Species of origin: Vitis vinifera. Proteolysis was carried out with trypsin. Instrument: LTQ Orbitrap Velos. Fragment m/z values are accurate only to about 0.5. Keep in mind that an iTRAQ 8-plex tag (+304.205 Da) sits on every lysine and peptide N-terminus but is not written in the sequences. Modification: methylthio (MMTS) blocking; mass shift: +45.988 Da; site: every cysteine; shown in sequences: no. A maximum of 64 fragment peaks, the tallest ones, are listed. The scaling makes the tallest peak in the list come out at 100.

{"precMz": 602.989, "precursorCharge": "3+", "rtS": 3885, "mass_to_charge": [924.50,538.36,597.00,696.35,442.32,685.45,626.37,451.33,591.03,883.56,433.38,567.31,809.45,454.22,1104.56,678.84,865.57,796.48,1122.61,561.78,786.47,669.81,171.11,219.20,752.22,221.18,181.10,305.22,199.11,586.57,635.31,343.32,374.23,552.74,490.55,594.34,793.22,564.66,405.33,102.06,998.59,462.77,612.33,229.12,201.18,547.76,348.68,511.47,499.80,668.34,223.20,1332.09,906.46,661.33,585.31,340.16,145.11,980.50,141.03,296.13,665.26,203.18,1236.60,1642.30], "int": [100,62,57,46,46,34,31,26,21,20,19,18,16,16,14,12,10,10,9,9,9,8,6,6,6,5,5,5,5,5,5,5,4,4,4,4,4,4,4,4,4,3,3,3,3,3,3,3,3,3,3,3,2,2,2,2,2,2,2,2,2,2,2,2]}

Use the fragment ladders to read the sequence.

From precursor m/z 602.989 and charge 3+, the neutral mass comes to 1805.945 Da.

Take water plus a proton (19.018) as the start and read the y series from the C-terminus:
y1 451.33: +432.31 = K(+304.21)
y2 538.36: +87.03 = S
y3 685.45: +147.09 = F
y4 786.47: +101.02 = T
y5 883.56: +97.09 = P
y6 998.59: +115.03 = D
Beyond the last y ion, up to the whole peptide (MH+): 808.36 = an open gap

b ions in order from the N-terminus, measured from a proton (1.007):
b1 454.22: +453.21 = C(+45.99) with the terminal +304.21
b2 567.31: +113.09 = L/I
b3 696.35: +129.04 = E
b4 809.45: +113.10 = L/I
b5 924.50: +115.05 = D
b7 1122.61: +198.11 = tentatively P + T, or V + V, order unknown
From the end of the b ladder to the whole peptide (MH+, less water): 666.33 = an open gap

Peptide match CIELDPTFSK; calc. mass 1805.952 Da. Telling L from I takes more than these masses.

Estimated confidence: 0.99
Marked peaks: y3 2+ = 343.32; b3 2+ = 348.68; y5-H2O 2+ or y1-H2O = 433.38; y5 2+ = 442.32; y1 = 451.33; b1 = 454.22; b5 2+ = 462.77; y6 2+ = 499.80; b6 2+ = 511.47; y2 = 538.36; b7-H2O 2+ = 552.74; b7 2+ = 561.78; b2 = 567.31; p-H2O 3+ = 597.00; b8-H2O 2+ = 626.37; b8 2+ = 635.31; b9-H2O 2+ = 669.81; b9 2+ = 678.84; y3 = 685.45; b3 = 696.35; y4 = 786.47; b4 = 809.45; y5-H2O = 865.57; y5 = 883.56; b5-H2O = 906.46; b5 = 924.50; y6 = 998.59; b7-H2O = 1104.56; b7 = 1122.61